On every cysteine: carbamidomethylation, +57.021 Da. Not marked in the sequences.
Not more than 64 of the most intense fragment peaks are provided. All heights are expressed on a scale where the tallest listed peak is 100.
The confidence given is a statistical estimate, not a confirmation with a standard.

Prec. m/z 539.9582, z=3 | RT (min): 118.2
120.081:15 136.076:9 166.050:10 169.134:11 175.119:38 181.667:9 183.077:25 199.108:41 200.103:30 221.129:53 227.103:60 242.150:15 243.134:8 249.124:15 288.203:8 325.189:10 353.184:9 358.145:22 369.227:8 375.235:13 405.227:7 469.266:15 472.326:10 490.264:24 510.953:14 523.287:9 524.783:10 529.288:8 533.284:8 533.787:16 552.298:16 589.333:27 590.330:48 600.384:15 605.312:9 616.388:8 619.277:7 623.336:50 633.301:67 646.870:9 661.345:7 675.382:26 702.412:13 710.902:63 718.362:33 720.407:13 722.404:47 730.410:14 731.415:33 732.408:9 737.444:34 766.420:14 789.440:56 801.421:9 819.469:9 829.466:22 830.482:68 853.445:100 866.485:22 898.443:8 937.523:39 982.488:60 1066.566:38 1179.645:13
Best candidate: RYPSEPVSLVDVTR - 99%
Modifications: none
Theoretical neutral mass: 1616.8522 Da
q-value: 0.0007
Source protein: ESX-3 secretion system ATPase EccB3 (eccB3, P9WNR3)
Residues: 369-382
Taxon: Mycobacterium tuberculosis
Labelled peaks:
136.08: imm(Y)
175.12: y1
375.24: y3
490.26: y4
589.33: y5
633.30: b5
702.41: y6
789.44: y7
898.44: b8-H2O

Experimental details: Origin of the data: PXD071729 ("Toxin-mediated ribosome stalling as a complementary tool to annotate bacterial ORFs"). The specimen is from Mycobacterium tuberculosis H37Rv. Digestion was done with trypsin. Measurements were performed with Orbitrap Eclipse as the instrument.